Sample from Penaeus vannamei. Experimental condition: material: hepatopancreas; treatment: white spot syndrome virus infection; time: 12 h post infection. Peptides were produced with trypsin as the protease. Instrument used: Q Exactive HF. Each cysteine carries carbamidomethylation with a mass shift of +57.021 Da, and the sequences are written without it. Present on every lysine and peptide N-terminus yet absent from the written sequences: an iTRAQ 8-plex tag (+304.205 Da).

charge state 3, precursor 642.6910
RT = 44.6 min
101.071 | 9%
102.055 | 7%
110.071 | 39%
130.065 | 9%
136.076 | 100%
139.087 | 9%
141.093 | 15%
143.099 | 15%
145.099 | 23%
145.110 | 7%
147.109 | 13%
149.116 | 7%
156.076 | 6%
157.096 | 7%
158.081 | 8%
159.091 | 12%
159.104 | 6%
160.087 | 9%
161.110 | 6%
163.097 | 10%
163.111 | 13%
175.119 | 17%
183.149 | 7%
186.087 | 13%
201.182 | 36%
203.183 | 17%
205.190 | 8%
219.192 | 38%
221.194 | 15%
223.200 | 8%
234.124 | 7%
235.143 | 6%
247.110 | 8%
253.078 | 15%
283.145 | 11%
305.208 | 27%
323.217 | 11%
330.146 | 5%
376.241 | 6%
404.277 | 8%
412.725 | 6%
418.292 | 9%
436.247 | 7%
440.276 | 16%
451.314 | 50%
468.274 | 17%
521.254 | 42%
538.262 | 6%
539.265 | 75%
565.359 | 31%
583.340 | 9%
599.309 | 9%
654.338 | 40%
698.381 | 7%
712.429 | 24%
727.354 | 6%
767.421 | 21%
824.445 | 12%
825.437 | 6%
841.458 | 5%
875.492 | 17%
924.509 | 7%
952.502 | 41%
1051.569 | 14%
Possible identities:
* YGELGQVYFNK (high)
Modified residues: only the fixed ones; Formula: C76[13C]14H136N20[15N]2O24; Monoisotopic mass: 1925.0508 Da; Precursor error: +0.2 ppm; Share of listed intensity explained: 38%; Precursor neutral mass: 1925.051 Da
Labelled peaks: [(136.076, "immonium Y"), (451.314, "y(1)"), (952.502, "b(6)"), (654.338, "b(3)"), (565.359, "y(2)"), (712.429, "y(3)"), (767.421, "b(4)"), (468.274, "b(1)"), (875.492, "y(4)"), (440.276, "a(1)"), (1051.569, "b(7)"), (824.445, "b(5)"), (101.071, "immonium Q"), (924.509, "a(6)"), (102.055, "immonium E"), (538.262, "int QVYF")]